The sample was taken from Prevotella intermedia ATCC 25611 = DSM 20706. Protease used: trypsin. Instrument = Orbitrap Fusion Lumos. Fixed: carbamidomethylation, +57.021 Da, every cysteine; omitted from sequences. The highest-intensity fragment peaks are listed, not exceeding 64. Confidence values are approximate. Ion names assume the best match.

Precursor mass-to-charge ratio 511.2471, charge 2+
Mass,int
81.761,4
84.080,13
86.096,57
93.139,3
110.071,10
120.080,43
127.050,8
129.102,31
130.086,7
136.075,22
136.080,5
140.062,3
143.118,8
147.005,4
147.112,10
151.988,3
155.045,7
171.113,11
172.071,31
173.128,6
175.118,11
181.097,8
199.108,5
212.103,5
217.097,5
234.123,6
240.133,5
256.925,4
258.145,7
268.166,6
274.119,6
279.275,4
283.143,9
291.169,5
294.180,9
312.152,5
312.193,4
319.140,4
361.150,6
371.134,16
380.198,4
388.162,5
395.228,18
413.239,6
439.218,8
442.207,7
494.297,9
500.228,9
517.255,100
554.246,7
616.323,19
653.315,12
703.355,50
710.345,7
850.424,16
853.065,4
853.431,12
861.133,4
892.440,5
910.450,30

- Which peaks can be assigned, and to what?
  - y4, 517.26
- y6, 703.36
- immonium F, 120.08
- b2, 172.07
- y5, 616.32
- y7, 850.42
- y1, 175.12
- y4-NH3, 500.23
- b2-NH3, 155.05
- b4-H2O, 388.16
- b3, 319.14

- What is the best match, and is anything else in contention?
  1. GNFSVPNMR, 0.99